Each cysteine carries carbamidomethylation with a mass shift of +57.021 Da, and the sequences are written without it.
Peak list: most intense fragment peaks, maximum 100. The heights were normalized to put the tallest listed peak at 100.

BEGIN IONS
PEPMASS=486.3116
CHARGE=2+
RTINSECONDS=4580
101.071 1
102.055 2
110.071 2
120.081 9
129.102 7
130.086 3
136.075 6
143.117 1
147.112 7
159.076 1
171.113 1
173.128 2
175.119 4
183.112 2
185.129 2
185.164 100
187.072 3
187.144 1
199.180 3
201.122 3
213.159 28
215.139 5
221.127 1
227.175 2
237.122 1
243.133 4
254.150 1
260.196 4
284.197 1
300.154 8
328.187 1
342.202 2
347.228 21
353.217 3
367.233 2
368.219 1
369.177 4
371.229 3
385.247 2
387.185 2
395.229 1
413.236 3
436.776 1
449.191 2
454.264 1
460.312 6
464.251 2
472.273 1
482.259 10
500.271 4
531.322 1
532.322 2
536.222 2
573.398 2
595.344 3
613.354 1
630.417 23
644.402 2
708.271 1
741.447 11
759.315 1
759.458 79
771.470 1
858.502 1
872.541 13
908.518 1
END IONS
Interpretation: VIEGLISLK - 99%
Modifications: none | Elemental formula: C45H82N10O13 | Theoretical neutral mass: 970.6063 Da | Mass error: +2.4 ppm | Intensity explained: 81% | Backbone bonds with an ion: 8 of 8 | Order not shown by the fragments: none
Annotated peaks:
185.164  a2
759.458  y7
213.159  b2
630.417  y6
347.228  y3
872.541  y8
741.447  y7-H2O
300.154  internal IEG
147.112  y1
129.102  y1-H2O
460.312  y4
215.139  internal IE-CO
260.196  y2
243.133  internal IE
130.086  y1-NH3
413.236  internal IEGL
201.122  internal IS
199.180  internal LI-CO
187.072  internal EG
371.229  y7-H2O(2+)
102.055  imm. E
573.398  y5
173.128  internal IS-CO
342.202  b3
183.112  internal IS-H2O
227.175  internal LI
143.117  internal GL-CO
436.776  y8(2+)
171.113  internal GL
159.076  internal EG-CO
284.197  internal GLI

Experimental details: The material is from Marchantia polymorpha. The sample: run type: fraction series; material: thallus with rhizoids; pooled conditions: Tak-1, Tak-2, Mpfer-1, Mpmri-1; extract: strong cation exchange fractionation; fraction: SCX fraction 8. The proteins had been digested by trypsin. Fragment spectra were generated by HCD and measured on Q Exactive Plus.